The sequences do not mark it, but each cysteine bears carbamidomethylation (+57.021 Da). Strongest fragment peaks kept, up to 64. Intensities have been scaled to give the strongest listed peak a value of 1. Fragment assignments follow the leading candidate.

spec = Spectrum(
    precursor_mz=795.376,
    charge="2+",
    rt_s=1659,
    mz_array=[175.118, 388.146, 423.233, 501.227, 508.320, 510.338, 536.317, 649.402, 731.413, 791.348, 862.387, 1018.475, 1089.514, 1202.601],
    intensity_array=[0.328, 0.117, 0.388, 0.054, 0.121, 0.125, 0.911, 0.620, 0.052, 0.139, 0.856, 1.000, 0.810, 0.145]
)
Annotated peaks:
y1 +R	175.118
y7	791.348
y8 +A	862.387
y10 +GV	1018.475
y11 +A	1089.514
y12 +L	1202.601
b4	388.146
b5 +L	501.227
Sequence: SGDQLAGVAAESAEER (0.90)
Molecular formula: C63H104N20O28
Calculated mass: 1588.7329 Da
Explained intensity: 61%
Measured neutral mass: 1588.737 Da
Order taken from the database: S1-Q4, G7-V8, A10-E15

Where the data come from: For digestion, trypsin was used. Measured on Q Exactive HF.